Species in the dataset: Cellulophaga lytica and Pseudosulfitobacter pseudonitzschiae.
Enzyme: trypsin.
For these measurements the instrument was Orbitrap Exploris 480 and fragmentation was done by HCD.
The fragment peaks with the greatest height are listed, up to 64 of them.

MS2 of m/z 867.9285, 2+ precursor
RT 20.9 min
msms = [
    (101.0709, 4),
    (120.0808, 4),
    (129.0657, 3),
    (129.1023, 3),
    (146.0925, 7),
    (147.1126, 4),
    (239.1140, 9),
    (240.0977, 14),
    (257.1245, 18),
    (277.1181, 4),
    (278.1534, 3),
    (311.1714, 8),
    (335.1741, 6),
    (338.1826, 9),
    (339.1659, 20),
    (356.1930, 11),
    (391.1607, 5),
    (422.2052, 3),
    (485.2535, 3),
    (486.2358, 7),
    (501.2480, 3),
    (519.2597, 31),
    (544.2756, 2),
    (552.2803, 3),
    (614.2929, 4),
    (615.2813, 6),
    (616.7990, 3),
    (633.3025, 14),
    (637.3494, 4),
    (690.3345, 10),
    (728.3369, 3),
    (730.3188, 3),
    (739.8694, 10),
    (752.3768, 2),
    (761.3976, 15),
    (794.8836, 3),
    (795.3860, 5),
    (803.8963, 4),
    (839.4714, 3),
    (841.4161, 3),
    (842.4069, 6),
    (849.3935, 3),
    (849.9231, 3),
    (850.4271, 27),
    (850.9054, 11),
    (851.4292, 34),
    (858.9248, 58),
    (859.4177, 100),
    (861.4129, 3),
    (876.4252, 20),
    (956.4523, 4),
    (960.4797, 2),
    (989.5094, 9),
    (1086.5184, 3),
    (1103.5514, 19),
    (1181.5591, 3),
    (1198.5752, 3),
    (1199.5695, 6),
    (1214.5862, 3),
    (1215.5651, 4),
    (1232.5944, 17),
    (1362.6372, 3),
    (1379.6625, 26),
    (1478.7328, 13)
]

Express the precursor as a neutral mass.
Multiplying (m/z − 1.00728) by 2 gives a neutral mass of 1733.842 Da.

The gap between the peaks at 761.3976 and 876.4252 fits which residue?
The distance between the peaks is 115.0276, which fits the residue mass of aspartate (D), 115.0269.

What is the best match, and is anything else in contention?
QQVFENIDKNPSGMK (prob. 0.99)

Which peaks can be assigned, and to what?
- y1, 147.1126
- y2, 278.1534
- y3, 335.1741
- y4, 422.2052
- y5, 519.2597
- y6, 633.3025
- y7, 761.3976
- y8, 876.4252
- y9, 989.5094
- y10, 1103.5514
- y10^2+, 552.2803
- y11, 1232.5944
- y11^2+, 616.7990
- y12, 1379.6625
- y12^2+, 690.3345
- y13, 1478.7328
- y13^2+, 739.8694
- y14^2+, 803.8963
- b2, 257.1245
- b3, 356.1930
- y1-18, 129.1023
- y5-18, 501.2480
- y10-17, 1086.5184
- y11-18, 1214.5862
- y11-17, 1215.5651
- y12-17, 1362.6372
- y14-17^2+, 795.3860
- b2-18, 239.1140
- b2-17, 240.0977
- b3-18, 338.1826
- b3-17, 339.1659
- b4-18, 485.2535
- b4-17, 486.2358
- b5-18, 614.2929
- b5-17, 615.2813
- b6-18, 728.3369
- b7-18, 841.4161
- b7-17, 842.4069
- b8-18, 956.4523
- b10-18, 1198.5752
- b10-17, 1199.5695
- a1, 101.0709
- precursor-18^2+, 858.9248
- int FE, 277.1181
- int FEN, 391.1607
- F immonium, 120.0808

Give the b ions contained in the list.
b2 and b3.

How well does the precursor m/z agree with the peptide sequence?
Expected m/z 867.9276; deviation +1.0 ppm.

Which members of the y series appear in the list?
y1, y2, y3, y4, y5, y6, y7, y8, y9, y10, y11, y12, y13 and y14.